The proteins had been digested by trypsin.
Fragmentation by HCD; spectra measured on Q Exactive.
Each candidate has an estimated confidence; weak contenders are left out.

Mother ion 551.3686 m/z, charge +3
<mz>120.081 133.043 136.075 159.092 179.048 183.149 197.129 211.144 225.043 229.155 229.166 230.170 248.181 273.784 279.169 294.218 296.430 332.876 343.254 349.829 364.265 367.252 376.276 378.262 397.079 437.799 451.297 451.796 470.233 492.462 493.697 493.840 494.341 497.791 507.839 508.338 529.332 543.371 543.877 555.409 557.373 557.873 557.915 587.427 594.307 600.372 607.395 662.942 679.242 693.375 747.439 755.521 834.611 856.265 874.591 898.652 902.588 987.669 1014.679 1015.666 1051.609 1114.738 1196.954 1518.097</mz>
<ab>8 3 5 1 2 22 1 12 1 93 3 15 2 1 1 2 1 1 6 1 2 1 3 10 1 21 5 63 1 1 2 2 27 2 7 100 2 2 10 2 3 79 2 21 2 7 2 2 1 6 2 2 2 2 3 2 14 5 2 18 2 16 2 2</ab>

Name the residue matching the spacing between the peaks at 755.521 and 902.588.
The peaks are 147.067 apart, matching phenylalanine (F) with residue mass 147.068.

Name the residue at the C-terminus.
Leucine or isoleucine [L/I].

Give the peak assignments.
mz,ion
229.155,y(2)
587.427,b(1)
294.218,b(1)^2
755.521,b(3)
378.262,b(3)^2
902.588,b(4)
451.796,b(4)^2
1015.666,b(5)
508.338,b(5)^2
1114.738,b(6)
557.873,b(6)^2
662.942,b(8)^2
211.144,y(2)-H2O
874.591,a(4)
987.669,a(5)
197.129,internal-VP
120.081,immonium F
230.170,whole tag

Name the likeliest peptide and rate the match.
[TMT6plex]-K[TMT6plex]PAFLVPIVPL - 0.99

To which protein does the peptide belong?
Plasminogen receptor (KT) (PLGRKT, Q9HBL7), residues 77 to 87.

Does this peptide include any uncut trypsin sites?
None were missed.

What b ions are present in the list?
b1, b3, b4, b5, b6 and b8.

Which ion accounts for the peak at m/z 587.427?
The m/z 587.427 peak is b(1), meaning the first residue (K), charge 1+.